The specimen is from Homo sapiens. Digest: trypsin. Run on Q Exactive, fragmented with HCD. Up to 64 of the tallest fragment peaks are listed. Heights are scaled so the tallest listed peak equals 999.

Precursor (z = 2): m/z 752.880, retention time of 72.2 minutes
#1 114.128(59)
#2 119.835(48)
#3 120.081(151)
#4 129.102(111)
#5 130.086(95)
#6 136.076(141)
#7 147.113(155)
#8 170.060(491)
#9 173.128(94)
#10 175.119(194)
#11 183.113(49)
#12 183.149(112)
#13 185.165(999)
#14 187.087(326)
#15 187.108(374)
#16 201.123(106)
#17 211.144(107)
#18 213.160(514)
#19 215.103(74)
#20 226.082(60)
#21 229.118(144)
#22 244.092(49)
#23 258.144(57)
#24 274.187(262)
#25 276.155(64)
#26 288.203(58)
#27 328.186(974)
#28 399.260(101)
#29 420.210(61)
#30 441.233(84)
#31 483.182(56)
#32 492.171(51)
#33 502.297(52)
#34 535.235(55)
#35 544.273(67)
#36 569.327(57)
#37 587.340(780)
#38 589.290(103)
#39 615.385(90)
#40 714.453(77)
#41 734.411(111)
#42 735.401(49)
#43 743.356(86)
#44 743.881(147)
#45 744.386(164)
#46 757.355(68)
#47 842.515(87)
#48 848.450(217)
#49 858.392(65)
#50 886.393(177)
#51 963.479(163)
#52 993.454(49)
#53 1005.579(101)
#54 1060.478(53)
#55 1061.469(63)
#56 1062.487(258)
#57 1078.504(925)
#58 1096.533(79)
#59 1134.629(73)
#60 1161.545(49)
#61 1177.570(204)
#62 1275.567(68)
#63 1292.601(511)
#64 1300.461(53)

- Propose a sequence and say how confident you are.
  VLDVN(deam)DNFPTLEK
Assignment confidence: 99%
Alternative assignments: none

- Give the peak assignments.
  {"120.081": "imm. F", "129.102": "y1-H2O", "130.086": "y1-NH3", "147.113": "y1", "185.165": "a2", "187.108": "int(DV-CO)", "201.123": "int(LD-CO)", "213.160": "b2", "215.103": "int(DV)", "229.118": "int(LD)", "258.144": "y2-H2O", "276.155": "y2", "328.186": "b3", "441.233": "int(PTLE)", "492.171": "int(N(deam)DNF)", "569.327": "y5-H2O", "587.340": "y5", "589.290": "y10²⁺", "734.411": "y6", "743.881": "prec-H2O²⁺", "744.386": "prec-H2O²⁺+i", "848.450": "y7", "963.479": "y8", "1061.469": "y9-NH3", "1078.504": "y9", "1177.570": "y10", "1275.567": "y11-NH3", "1292.601": "y11"}